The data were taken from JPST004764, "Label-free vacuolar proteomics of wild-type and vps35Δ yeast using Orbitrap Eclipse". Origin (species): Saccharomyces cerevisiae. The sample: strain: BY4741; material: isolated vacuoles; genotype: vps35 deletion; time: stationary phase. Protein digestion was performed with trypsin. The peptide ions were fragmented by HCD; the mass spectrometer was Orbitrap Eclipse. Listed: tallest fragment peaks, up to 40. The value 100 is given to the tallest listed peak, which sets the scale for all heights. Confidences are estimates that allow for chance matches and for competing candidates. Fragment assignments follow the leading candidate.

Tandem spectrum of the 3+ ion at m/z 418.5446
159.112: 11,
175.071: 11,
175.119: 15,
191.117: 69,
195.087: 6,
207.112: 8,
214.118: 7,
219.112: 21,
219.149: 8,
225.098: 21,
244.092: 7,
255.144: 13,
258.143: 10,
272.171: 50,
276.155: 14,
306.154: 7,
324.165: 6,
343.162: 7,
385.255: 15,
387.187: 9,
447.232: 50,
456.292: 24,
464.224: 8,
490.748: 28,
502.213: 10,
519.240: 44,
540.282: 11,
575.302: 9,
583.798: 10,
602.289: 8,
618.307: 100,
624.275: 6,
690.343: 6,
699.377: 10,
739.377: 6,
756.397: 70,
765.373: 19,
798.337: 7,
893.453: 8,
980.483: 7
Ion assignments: 175.119 [y(1) +R], 272.171 [y(2) +P], 385.255 [y(3) +I], 456.292 [y(4) +A], 699.377 [y(6) +NE], 756.397 [y(7) +G], 893.453 [y(8) +H], 447.232 [y(8)^2+], 980.483 [y(9) +S], 490.748 [y(9)^2+], 540.282 [y(10)^2+ +V], 583.798 [y(11)^2+ +S], 175.071 [b(2) +SS], 798.337 [b(8)], 255.144 [y(2)-NH3], 739.377 [y(7)-NH3], 343.162 [b(4)-H2O], 195.087 [HG internal], 225.098 [SH internal], 244.092 [NE internal], 306.154 [VSH-H2O internal], 324.165 [VSH internal]
Possible sequences:
  SSVSHGNEAIPR - 99%
Modified residues: none; Elemental formula: C51H84N18O19; Calculated monoisotopic mass: 1252.6160 Da; Error: -3.2 ppm; Intensity explained: 51%; Protein: Vacuolar amino acid transporter 4 (AVT4, P50944); Residues: 100-111; Order taken from the database: N7-E8